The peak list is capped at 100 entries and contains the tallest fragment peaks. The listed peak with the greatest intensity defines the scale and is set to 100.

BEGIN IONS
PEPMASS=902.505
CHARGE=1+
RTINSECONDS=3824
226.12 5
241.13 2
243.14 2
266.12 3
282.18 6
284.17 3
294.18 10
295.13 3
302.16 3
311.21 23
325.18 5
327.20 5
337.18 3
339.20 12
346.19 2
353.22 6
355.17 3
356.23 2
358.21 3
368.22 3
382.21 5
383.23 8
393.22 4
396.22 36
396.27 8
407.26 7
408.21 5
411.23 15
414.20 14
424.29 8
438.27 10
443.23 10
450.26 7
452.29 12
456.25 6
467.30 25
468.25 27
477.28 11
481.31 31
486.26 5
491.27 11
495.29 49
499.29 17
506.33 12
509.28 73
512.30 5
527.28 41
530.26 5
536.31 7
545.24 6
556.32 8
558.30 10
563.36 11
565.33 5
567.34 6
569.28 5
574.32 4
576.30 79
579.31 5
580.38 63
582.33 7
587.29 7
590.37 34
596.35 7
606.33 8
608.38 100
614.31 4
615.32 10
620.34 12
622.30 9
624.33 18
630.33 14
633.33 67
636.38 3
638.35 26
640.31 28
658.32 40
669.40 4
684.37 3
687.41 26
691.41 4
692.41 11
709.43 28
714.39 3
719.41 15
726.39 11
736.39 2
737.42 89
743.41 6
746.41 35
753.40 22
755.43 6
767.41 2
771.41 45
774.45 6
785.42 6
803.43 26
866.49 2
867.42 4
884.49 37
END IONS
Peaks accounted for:
226.12	int(GPA)
282.18	int(PAL)
295.13	y2
325.18	int(GLGP)
327.20	b4
339.20	int(LGPA)
408.21	y3
411.23	int(PALE)
467.30	a6
477.28	b6-H2O
495.29	b6
558.30	y5-H2O
576.30	y5
580.38	a7
590.37	b7-H2O
608.38	b7
615.32	y6-H2O
633.33	y6
709.43	a8
719.41	b8-H2O
737.42	b8
746.41	y7
785.42	y8-H2O
803.43	y8
884.49	precursor-H2O
Sequence: VGLGPALEF - 99%
Modifications: none
Chemical formula: C43H67N9O12
Intensity explained: 47%
Bonds covered: 7 of 8
From protein: Bax inhibitor 1 (TMBIM6, P55061)

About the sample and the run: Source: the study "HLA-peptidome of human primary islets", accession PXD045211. Organism: Homo sapiens. Sample details: material: pancreatic islets; clinical group: non-diabetic donor; treatment: none (untreated); extract: HLA class I-bound peptides (W6/32 immunoprecipitation). No enzymatic digestion preceded the measurement of these peptides. Mass spectrometer used: timsTOF SCP.